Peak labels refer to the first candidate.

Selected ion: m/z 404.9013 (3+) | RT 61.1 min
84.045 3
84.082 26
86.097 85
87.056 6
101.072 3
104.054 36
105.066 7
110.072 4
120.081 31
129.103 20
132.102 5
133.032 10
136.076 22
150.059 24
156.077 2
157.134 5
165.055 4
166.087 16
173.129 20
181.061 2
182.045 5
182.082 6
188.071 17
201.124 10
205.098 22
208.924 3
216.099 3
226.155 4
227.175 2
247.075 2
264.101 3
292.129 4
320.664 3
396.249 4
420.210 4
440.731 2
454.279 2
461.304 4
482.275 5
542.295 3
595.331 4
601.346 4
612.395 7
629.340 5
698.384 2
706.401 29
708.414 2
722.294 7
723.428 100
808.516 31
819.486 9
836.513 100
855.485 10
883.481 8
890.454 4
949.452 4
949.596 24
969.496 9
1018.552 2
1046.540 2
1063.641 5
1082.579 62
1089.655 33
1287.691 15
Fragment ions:
150.059 y1
264.101 y2
226.155 b2
723.428 b6
836.513 b7
949.596 b8
1063.641 b9
247.075 y2-NH3
105.066 b2-NH3++
706.401 b6-NH3
819.486 b7-NH3
808.516 a7
227.175 IL internal
595.331 PRNVQ internal
708.414 PRNVQI internal
84.045 immonium Q-NH3
84.082 immonium K-NH3
86.097 immonium L/I
87.056 immonium N
101.072 immonium Q
104.054 immonium M
Candidate: KPRNVQILNM [0.99]
Modified residues: none
Matched intensity: 55%
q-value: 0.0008
From protein: Mitochondrial import inner membrane translocase subunit Tim23 (TIMM23, O14925)
Observed mass: 1211.682 Da
Stretches of unproven order: K1-P2, R3-Q6

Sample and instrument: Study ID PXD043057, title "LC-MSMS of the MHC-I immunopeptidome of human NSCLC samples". Organism(s): Homo sapiens. Frozen tumor tissue homogenized in CHAPS lysis buffer; MHC I complexes immunoprecipitated with W6/32 antibody beads, acid-eluted, peptides desalted on C18 stage tips; label-free nanoLC-MS/MS (C18, positive mode) on Q Exactive HF or Orbitrap Exploris 480. Digestion enzyme: none used.